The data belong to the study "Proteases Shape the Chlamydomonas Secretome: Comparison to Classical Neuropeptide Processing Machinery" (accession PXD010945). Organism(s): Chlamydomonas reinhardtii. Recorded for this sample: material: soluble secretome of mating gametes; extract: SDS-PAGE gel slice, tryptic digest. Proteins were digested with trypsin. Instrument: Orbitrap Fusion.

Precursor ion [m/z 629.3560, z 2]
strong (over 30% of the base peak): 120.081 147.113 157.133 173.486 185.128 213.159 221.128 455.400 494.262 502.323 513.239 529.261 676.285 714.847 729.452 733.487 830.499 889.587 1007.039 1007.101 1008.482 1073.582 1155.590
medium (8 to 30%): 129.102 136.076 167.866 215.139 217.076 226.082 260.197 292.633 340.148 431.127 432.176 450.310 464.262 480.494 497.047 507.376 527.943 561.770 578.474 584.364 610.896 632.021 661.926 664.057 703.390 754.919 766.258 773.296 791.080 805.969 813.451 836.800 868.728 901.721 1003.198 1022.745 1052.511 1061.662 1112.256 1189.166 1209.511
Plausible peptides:
* LANETVQIELK (prob. 0.99)
Calculated monoisotopic mass: 1256.6976 Da
Share of listed intensity explained: 23%
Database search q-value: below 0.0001
Protein match: Small nuclear ribonucleoprotein Sm D1 (CHLRE_16g665400v5, A0A2K3CTT9)
Residues whose order the peaks leave open: L1-A2, N3-E4, V6-Q7, I8-E9
Interpreted peaks: 157.133 (a2), 830.499 (y7), 1073.582 (y9), 729.452 (y6), 502.323 (y4), 147.113 (y1), 185.128 (b2), 529.261 (b5), 260.197 (y2), 129.102 (y1-H2O)